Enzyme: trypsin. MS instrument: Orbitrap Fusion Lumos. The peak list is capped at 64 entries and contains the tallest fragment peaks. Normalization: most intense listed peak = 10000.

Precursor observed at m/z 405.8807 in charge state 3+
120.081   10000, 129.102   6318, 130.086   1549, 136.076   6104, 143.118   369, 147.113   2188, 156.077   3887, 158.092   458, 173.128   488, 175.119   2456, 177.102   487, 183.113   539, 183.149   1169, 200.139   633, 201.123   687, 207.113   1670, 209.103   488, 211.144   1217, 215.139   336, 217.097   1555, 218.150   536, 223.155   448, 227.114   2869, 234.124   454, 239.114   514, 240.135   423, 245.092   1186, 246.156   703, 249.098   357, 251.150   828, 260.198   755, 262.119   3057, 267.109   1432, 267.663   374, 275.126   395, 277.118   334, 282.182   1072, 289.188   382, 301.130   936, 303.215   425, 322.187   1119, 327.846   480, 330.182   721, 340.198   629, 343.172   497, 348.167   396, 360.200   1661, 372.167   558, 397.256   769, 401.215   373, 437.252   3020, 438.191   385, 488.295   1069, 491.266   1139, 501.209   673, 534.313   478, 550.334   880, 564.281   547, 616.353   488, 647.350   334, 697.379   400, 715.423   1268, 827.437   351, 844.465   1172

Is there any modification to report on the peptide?
No, there is none to report.

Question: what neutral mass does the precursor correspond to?
The value is 1214.620 Da, the product of (m/z − 1.00728) and 3.

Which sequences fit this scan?
AYHEVQKNAR
Certainty: very high, 99%

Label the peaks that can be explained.
immonium Y at 136.08 | y1-NH3 at 158.09 | y1 at 175.12 | a2 at 207.11 | b2-H2O at 217.10 | y2 at 246.16 | y8^3 at 327.85 | y3-NH3 at 343.17 | y3 at 360.20 | b3 at 372.17 | y4 at 488.30 | y8^2 at 491.27 | b4 at 501.21 | y9-NH3^2 at 564.28 | y5 at 616.35 | y6 at 715.42 | y7-NH3 at 827.44 | y7 at 844.47